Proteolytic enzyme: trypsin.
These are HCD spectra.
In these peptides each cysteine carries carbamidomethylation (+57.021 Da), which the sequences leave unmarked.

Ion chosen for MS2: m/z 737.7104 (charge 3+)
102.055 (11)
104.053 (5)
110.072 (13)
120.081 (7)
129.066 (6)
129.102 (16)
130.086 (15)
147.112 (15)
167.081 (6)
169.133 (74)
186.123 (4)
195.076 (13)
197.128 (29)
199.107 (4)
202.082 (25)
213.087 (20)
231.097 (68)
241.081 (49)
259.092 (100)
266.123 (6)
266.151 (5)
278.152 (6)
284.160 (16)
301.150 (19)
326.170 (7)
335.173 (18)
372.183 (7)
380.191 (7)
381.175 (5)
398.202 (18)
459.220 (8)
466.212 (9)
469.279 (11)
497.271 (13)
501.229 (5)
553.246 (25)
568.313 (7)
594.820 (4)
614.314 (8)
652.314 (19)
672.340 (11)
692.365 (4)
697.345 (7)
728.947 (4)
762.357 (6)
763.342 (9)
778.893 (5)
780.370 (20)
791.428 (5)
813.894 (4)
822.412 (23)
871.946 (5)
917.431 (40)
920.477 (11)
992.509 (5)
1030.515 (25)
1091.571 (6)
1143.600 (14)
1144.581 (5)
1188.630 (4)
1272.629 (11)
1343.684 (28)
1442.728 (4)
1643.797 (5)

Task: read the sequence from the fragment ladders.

Given a precursor m/z of 737.7104 and a charge of 3+, the neutral mass equals 2210.109 Da.

y ions in order from the C-terminus, measured from water plus a proton (19.018):
y1 147.112: +128.094 = K
y2 278.152: +131.040 = M
y3 335.173: +57.021 = G
y4 466.212: +131.039 = M
y5 553.246: +87.034 = S
y6 652.314: +99.068 = V
y7 780.370: +128.056 = Q
y8 917.431: +137.061 = H
y9 1030.515: +113.084 = L/I
y10 1143.600: +113.085 = L/I
y11 1272.629: +129.029 = E
y12 1343.684: +71.055 = A
Between the last y ion and the whole peptide (MH+): 867.43 = a gap (residues unknown)

That gives [gap 867.43]AELLHQVSMGMK; these steps do not settle the rest. Mass does not tell L from I, so L stands for either.

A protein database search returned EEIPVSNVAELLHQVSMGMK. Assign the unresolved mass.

EEIPVSNV weighs 867.434, for the gap of 867.43.
Total: 2210.108 Da calculated, 2210.109 Da from the precursor.

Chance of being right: 99%
Explained peaks:
| m/z | ion |
|---|---|
| 259.092 | b2+ |
| 169.133 | int. PV-CO |
| 231.097 | a2+ |
| 241.081 | b2-H2O+ |
| 917.431 | y8+ |
| 197.128 | int. PV |
| 1343.684 | y12+ |
| 202.082 | int. SN |
| 553.246 | y5+ |
| 1030.515 | y9+ |
| 822.412 | y15++ |
| 780.370 | y7+ |
| 652.314 | y6+ |
| 301.150 | int. VSN |
| 335.173 | y3+ |
| 398.202 | int. PVSN |
| 129.102 | y1-H2O+ |
| 284.160 | int. PVS |
| 130.086 | y1-NH3+ |
| 147.112 | y1+ |
| 1143.600 | y10+ |
| 110.072 | imm(H) |
| 497.271 | int. PVSNV |
| 1272.629 | y11+ |
| 102.055 | a1+ |
| 920.477 | y17++ |
| 672.340 | y12++ |
| 466.212 | y4+ |
| 763.342 | y7-NH3+ |
| 459.220 | y8++ |
| 762.357 | y7-H2O+ |
| 266.123 | int. HQ |
| 278.152 | y2+ |
| 871.946 | y16++ |
| 266.151 | int. PVS-H2O |
| 104.053 | imm(M) |
| 1643.797 | y15+ |
| 778.893 | y14++ |
| 1442.728 | y13+ |
| 813.894 | y15-NH3++ |